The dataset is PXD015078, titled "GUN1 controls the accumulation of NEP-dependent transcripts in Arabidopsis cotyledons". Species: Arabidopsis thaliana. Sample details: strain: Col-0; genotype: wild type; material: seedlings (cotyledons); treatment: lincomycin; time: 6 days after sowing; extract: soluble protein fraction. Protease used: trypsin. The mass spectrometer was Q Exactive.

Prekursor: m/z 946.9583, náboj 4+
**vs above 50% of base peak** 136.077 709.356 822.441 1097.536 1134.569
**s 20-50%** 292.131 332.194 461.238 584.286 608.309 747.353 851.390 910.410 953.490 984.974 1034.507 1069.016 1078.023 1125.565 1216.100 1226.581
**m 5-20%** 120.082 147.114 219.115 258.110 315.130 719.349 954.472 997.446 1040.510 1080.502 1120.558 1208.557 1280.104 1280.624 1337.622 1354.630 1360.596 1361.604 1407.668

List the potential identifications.
AFVEHYYSTFDANRPGLVSLYQEGSMLTFEGQK
Certainty: high
Could also be: n/a

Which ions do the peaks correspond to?
120.08 immonium F; 136.08 immonium Y; 147.11 y1; 219.12 b2; 258.11 internal-QE; 292.13 internal-YQ; 315.13 internal-QEG; 332.19 y3; 461.24 y4; 584.29 b5; 608.31 y5; 709.36 y6; 747.35 b6; 822.44 y7; 851.39 b14 2+; 910.41 b7; 953.49 y8; 984.97 b17 2+; 997.45 b8; 1034.51 b18 2+; 1040.51 y9; 1069.02 b19-H2O 2+; 1078.02 b19 2+; 1080.50 y10-NH3; 1097.54 y10; 1125.57 b20-H2O 2+; 1134.57 b20 2+; 1208.56 y11-H2O; 1216.10 b21 2+; 1226.58 y11; 1337.62 y12-NH3; 1354.63 y12; 1360.60 b11; 1361.60 b11 M+1; 1407.67 b25-H2O 2+